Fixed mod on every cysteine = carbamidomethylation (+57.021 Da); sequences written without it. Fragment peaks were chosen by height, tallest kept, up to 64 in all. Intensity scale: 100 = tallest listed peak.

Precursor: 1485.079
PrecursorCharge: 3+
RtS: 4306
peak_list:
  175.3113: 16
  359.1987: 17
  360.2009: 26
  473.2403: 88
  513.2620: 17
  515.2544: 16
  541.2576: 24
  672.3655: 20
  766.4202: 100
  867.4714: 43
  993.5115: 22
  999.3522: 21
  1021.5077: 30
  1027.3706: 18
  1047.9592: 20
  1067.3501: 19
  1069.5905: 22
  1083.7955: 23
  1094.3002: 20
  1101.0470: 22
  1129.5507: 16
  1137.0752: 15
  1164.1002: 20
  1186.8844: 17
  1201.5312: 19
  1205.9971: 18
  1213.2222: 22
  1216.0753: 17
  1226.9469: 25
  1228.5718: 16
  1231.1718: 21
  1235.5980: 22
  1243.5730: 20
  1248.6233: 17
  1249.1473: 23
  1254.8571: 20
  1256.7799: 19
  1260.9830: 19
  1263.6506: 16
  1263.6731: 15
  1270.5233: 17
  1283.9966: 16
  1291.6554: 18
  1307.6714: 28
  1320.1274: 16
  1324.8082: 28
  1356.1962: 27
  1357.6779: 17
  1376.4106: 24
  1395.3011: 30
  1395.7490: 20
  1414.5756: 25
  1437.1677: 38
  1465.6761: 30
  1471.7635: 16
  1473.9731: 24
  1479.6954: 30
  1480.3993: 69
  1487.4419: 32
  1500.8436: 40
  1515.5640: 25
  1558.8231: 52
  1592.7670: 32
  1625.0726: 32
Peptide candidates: {"THLYTLILNPDNSFEILVDQSVVNSGNLLNDM(+15.99)TPPVNPSR": 0.90}
PTMs: oxidation on M32 | Calculated mass: 4452.2271 Da | Backbone bonds with an ion: 11 of 39 | Source protein: Calnexin (CANX, P27824) | Protein's organism: Homo sapiens | Neutral mass: 4452.215 Da | Residues the ladder does not order: T1-Y4, T5-N9, P10-N12, S13-I16, L17-Q20, S21-L29, D31-M32, P34-V36, P38-R40
Peak assignments: [(766.4202, "y7+"), (473.2403, "y4+"), (867.4714, "y8+"), (1069.5905, "b9+"), (1164.1002, "b20++"), (1243.5730, "y11+"), (1395.7490, "b12+"), (1291.6554, "y24++"), (359.1987, "y3+"), (1248.6233, "b22-NH3++"), (1129.5507, "y10+"), (515.2544, "b4+"), (1263.6731, "b11-H2O+")]

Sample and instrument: The origin of the sample is Homo sapiens. Recorded for this sample: strain: FreeStyle 293-F; material: cells; treatment: vehicle (DMSO); time: 10 min. The protease here was trypsin.